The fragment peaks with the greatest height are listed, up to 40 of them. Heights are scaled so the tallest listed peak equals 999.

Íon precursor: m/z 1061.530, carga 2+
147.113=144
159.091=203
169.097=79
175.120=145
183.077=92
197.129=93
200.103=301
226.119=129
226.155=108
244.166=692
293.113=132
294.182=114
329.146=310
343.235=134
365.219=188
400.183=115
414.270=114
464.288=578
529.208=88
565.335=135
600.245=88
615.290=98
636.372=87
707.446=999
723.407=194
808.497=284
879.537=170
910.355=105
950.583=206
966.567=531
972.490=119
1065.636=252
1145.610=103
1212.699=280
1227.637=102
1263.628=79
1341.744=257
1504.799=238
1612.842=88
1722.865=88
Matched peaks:
147.113 y1
183.077 b2-NH3
197.129 internal PV
200.103 b2
226.155 y2-H2O
244.166 y2
293.113 internal YE
294.182 internal PPV
329.146 b3
343.235 y3
365.219 internal PPVA
400.183 b4
414.270 y4
464.288 internal PPVAV
600.245 b6-H2O
707.446 y7
808.497 y8
879.537 y9
910.355 b8
966.567 y10
1065.636 y11
1212.699 y12
1341.744 y13
1504.799 y14
1722.865 y16
Top hit: AQEASMYEFVSATPPVAVPK [0.99]
Chemical formula: C96H148N22O30S; Backbone bonds with an ion: 15 of 19; Protein match: BRCA1-associated RING domain protein 1 (Bard1, O70445); Position in protein: 167-186; Observed mass: 2121.045 Da

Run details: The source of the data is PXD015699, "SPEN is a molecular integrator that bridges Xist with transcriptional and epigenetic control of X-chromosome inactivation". The sample was taken from Mus musculus. Recorded for this sample: material: nuclear extract; extract: GFP-trap immunoprecipitate. The protein sample was treated with trypsin for digestion. Measured on Q Exactive HF-X (HCD).